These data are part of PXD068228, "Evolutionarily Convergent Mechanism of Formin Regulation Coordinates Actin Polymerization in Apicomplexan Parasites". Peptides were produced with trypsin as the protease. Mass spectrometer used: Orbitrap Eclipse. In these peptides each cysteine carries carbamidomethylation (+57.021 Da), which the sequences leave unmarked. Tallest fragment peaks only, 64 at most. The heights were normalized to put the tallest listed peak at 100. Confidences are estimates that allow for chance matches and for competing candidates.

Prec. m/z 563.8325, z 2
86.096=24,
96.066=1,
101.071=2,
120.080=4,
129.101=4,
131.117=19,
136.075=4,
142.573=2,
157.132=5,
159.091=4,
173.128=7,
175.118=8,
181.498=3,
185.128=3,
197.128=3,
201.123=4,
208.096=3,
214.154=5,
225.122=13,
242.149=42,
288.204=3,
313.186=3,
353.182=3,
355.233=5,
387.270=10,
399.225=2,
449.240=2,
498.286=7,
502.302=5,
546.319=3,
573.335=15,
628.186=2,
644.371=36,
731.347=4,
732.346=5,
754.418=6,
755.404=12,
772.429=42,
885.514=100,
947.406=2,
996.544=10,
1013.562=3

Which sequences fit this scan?
- LQLQAADVLR, probability 99%

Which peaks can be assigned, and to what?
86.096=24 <imm(L/I)>,
96.066=1 <?>,
101.071=2 <imm(Q)>,
120.080=4 <?>,
129.101=4 <?>,
131.117=19 <?>,
136.075=4 <?>,
142.573=2 <?>,
157.132=5 <?>,
159.091=4 <?>,
173.128=7 <?>,
175.118=8 <y1>,
181.498=3 <?>,
185.128=3 <?>,
197.128=3 <?>,
201.123=4 <?>,
208.096=3 <?>,
214.154=5 <a2>,
225.122=13 <b2-NH3>,
242.149=42 <b2>,
288.204=3 <y2>,
313.186=3 <int. LQA>,
353.182=3 <?>,
355.233=5 <b3>,
387.270=10 <y3>,
399.225=2 <int. ADVL>,
449.240=2 <?>,
498.286=7 <y9-H2O 2+>,
502.302=5 <y4>,
546.319=3 <?>,
573.335=15 <y5>,
628.186=2 <?>,
644.371=36 <y6>,
731.347=4 <?>,
732.346=5 <?>,
754.418=6 <y7-H2O>,
755.404=12 <y7-NH3>,
772.429=42 <y7>,
885.514=100 <y8>,
947.406=2 <?>,
996.544=10 <y9-NH3>,
1013.562=3 <y9>

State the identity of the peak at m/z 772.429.
m/z 772.429 = y7; the last 7 residues (QAADVLR), charge 1+.

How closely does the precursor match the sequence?
Theoretical m/z = 563.8326, thus error = -0.1 ppm.